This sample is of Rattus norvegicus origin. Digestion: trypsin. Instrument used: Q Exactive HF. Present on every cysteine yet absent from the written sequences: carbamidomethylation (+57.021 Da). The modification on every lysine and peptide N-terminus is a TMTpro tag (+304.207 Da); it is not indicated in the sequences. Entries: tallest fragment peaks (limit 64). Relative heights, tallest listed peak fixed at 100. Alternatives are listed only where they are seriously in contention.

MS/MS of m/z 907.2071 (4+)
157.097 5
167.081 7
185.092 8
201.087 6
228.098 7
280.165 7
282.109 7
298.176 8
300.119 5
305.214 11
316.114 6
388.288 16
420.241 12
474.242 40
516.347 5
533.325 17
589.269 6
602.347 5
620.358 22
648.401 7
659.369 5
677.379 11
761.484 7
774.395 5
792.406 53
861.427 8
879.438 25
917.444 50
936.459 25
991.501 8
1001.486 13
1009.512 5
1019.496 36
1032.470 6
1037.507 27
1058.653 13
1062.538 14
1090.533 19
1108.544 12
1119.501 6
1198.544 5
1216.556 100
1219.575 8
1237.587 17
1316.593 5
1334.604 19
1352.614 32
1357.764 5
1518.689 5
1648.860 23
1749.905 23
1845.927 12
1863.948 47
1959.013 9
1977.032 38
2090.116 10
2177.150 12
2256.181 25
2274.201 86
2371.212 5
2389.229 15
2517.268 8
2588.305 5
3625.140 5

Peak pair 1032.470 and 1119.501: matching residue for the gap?
They sit 87.031 apart, and that matches serine (S) (residue mass 87.032).

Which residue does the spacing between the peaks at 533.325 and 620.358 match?
The observed gap, 87.033, agrees with the residue mass of serine (S), 87.032.

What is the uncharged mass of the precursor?
The calculation (m/z − 1.00728) × 4 returns 3624.799 Da.

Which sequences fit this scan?
DLSGDSGTAEDPSLLNTKPSDGGTLDGNQR
Chance of being right: 0.99

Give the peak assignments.
474.242  y4
589.269  y5
917.444  y9
1032.470  y10
1119.501  y11
1216.556  y12
1648.860  y13
1749.905  y14
1863.948  y15
1977.032  y16
2090.116  y17
2177.150  y18
2274.201  y19
2389.229  y20
420.241  b1
533.325  b2
620.358  b3
677.379  b4
792.406  b5
879.438  b6
936.459  b7
1037.507  b8
1108.544  b9
1237.587  b10
1352.614  b11
1198.544  y12-H2O
1845.927  y15-H2O
1959.013  y16-H2O
2256.181  y19-H2O
2371.212  y20-H2O
602.347  b3-H2O
659.369  b4-H2O
774.395  b5-H2O
861.427  b6-H2O
1019.496  b8-H2O
1090.533  b9-H2O
1219.575  b10-H2O
1334.604  b11-H2O
1518.689  b13-H2O
1009.512  a8
157.097  int PS-CO
167.081  int PS-H2O
185.092  int PS
201.087  int AE
280.165  int PSL-H2O
282.109  int DPS-H2O
298.176  int PSL
300.119  int DPS
316.114  int AED
648.401  int NTK
761.484  int LNTK
305.214  intact tag